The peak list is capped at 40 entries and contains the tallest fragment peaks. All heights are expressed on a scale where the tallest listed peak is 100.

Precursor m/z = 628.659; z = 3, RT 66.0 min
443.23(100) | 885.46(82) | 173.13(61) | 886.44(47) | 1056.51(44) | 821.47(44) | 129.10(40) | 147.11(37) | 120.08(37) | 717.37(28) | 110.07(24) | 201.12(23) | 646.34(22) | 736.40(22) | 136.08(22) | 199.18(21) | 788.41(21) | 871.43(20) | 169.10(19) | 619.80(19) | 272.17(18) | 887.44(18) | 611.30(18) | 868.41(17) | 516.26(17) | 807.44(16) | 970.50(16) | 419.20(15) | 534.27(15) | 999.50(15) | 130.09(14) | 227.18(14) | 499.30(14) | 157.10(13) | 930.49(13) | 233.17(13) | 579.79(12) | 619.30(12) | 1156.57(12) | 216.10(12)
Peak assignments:
mz,ion
272.17,y2 +PR
499.30,y4 +VQ
646.34,y5 +M[Oxidation]
717.37,y6 +A
788.41,y7 +A
885.46,y8 +P
443.23,y8^2+
227.18,b2 +IL
999.50,b9
821.47,y8-CH4SO
868.41,b8-H2O
199.18,a2
Possible identities:
1. ILEDQESALPAAM[Oxidation]VQPR	90%
Molecular formula: C80H134N22O28S
Intensity explained: 39%
Bonds covered: 7 of 16
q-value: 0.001
Order not shown by the fragments: E3-L9, V14-Q15, P16-R17

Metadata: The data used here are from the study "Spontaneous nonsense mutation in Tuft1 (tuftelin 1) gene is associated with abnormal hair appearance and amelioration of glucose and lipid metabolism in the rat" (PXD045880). Species: Rattus norvegicus. Recorded for this sample: strain: BXH6 recombinant inbred; material: liver; genotype: wild type. enzyme=trypsin. Instrument used: Orbitrap Exploris 480. Fragmentation used: HCD.